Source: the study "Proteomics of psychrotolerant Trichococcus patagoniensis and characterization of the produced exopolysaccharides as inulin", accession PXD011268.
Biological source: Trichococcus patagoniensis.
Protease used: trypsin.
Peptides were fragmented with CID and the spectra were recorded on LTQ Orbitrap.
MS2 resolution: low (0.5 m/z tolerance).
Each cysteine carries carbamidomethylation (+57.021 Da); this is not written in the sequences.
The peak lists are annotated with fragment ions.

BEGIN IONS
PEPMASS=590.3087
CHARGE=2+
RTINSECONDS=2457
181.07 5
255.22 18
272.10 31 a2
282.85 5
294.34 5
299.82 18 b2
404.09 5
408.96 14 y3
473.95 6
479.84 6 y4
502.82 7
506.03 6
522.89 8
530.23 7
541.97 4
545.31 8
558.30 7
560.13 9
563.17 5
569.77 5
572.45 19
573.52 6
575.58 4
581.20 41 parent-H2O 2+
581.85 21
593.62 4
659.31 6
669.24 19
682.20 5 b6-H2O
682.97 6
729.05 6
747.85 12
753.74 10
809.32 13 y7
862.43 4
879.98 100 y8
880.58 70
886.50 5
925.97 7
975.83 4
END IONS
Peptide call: WIATDLADFK
Confidence: firm, 99%
Modifications: none
Calculated mass: 1178.5972 Da
Cleavages seen: 4 of 9
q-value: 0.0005
Protein's organism: Trichococcus patagoniensis
Neutral mass: 1178.603 Da
Stretches of unproven order: W1-I2, T4-L6, D8-K10